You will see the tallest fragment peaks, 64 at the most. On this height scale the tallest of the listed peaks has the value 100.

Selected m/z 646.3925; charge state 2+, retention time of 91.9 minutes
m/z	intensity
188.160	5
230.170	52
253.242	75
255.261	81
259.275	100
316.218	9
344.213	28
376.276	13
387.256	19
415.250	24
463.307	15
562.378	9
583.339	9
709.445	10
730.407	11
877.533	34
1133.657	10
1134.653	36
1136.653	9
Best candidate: (+229.16)-NAPAFVSK(+229.16)
Confidence in the match: almost certain
Modifications: a TMT 6/10/11-plex tag on the N-terminus and a TMT 6/10/11-plex tag on K8
Chemical formula: C54[13C]8H100N12[15N]2O15
Monoisotopic mass: 1290.7702 Da
Error: +0.2 ppm
Cleavages seen: 6 of 7
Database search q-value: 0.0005
From protein: Nesprin-1 (MGAL_10B092269, A0A8B6GHV0)
Residues: 1318-1325
Taxon: Mytilus galloprovincialis
Observed mass: 1290.770 Da
Order not fixed by the main ion series: P3-A4
Annotated peaks:
cleaved tag: 230.170
a1: 316.218
b1: 344.213
y1: 376.276
a2: 387.256
b2: 415.250
y2: 463.307
y3: 562.378
b4: 583.339
y4: 709.445
b5: 730.407
y6: 877.533

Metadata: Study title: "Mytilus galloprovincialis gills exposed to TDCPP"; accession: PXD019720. In terms of species, the sample is from Mytilus galloprovincialis. Sample details: run type: fraction series; material: gills; mixed conditions: control, solvent control (acetone) and TDCPP 10 µg/L at 7 and 28 days; extract: high pH reversed-phase peptide fraction; fraction: fraction 7. The proteins were cleaved with trypsin. MS instrument: LTQ Orbitrap Elite.